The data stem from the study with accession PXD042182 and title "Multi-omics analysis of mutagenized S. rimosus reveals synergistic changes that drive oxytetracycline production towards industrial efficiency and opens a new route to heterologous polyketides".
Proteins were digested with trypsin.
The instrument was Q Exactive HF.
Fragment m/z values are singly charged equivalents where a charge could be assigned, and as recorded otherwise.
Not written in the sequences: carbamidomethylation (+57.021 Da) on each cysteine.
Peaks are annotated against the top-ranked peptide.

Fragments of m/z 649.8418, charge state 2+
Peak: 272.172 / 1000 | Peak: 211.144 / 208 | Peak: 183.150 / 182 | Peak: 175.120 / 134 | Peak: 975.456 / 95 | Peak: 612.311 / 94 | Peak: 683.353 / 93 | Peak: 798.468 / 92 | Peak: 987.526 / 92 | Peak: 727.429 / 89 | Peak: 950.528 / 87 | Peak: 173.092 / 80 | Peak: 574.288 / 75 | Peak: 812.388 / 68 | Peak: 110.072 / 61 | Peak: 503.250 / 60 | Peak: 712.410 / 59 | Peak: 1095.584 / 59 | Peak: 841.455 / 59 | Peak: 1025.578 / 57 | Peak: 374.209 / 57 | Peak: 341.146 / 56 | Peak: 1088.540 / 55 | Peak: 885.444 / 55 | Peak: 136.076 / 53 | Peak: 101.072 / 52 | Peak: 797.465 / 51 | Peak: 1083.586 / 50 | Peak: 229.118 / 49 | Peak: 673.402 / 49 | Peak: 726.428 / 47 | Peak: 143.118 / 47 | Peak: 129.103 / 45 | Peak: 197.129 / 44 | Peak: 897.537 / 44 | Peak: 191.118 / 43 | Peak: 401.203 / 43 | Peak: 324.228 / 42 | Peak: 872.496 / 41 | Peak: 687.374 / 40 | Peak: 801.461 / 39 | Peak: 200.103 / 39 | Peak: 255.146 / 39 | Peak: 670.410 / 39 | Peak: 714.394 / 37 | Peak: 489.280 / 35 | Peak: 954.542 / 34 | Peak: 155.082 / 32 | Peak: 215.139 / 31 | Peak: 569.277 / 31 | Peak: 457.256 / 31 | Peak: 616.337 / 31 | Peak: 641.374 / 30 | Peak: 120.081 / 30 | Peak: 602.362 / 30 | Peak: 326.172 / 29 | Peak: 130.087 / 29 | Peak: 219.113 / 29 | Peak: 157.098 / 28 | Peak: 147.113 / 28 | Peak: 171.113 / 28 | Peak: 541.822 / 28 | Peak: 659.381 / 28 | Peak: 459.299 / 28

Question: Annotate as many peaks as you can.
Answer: [(175.12, "y1 +R"), (272.17, "y2 +P"), (612.31, "y6"), (683.35, "y7 +A"), (812.39, "y8 +E"), (975.46, "y9 +Y"), (1088.54, "y10 +L"), (211.14, "b2 +LP"), (324.23, "b3 +L"), (616.34, "b5 +YE"), (687.37, "b6 +A"), (255.15, "y2-NH3"), (183.15, "a2"), (659.38, "a6"), (341.15, "internal PAGD"), (374.21, "internal PLY"), (503.25, "internal PLYE"), (574.29, "internal PLYEA"), (136.08, "immonium Y")]

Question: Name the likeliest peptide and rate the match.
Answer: LPLYEAPAGDPR, probability 99%

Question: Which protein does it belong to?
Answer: 5-deoxy-glucuronate isomerase (iolB, A0ABY3Z5Y4), residues 292 to 303.